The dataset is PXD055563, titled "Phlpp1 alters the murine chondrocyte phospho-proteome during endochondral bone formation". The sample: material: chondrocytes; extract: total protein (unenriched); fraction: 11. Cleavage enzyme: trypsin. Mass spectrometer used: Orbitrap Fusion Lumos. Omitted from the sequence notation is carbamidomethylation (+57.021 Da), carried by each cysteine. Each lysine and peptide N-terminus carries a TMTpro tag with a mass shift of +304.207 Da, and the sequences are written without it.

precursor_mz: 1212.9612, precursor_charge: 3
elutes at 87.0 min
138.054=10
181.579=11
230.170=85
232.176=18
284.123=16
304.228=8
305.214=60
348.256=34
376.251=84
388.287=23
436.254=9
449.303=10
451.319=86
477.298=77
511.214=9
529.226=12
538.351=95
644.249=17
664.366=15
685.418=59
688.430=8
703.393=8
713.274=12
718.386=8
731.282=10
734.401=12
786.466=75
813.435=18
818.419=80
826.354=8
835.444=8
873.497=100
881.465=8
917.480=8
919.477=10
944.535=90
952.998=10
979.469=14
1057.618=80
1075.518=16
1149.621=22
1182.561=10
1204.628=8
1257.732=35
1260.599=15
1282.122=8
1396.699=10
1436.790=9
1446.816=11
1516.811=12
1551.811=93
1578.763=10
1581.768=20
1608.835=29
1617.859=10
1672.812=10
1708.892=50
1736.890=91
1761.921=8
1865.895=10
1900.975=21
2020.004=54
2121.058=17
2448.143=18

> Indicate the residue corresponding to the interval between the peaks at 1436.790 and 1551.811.
gap=115.021; residue=aspartate (D); residue mass=115.027

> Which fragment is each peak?
y1 +K at 451.319; y2 +S at 538.351; y3 +F at 685.418; y4 +T at 786.466; y5 +S at 873.497; y6 +A at 944.535; y7 +L at 1057.618; y9 +SI at 1257.732; y12 +GSD at 1516.811; y13 +T at 1617.859; y16 +PAD at 1900.975; b1 +A at 376.251; b2 +T at 477.298; b4 +PE at 703.393; b5 +D at 818.419; b8 +KGE at 1436.790; b9 +D at 1551.811; b10 +G at 1608.835; b11 +Q at 1736.890; b12++ +P at 917.480; b13++ +A at 952.998; b14 +D at 2020.004; b15 +T at 2121.058; b20-NH3++ at 1282.122; a1 at 348.256; a2 at 449.303; a11 at 1708.892; internal-PAD at 284.123; internal-PADTGS at 529.226; internal-EDKG at 734.401; intact tag at 305.214

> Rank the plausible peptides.
ATPEDKGEDGQPADTGSDSILASTFSK (prob. 99%)

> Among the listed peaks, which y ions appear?
y1, y2, y3, y4, y5, y6, y7, y9, y12, y13 and y16.

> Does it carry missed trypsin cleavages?
After K6; 1 in total.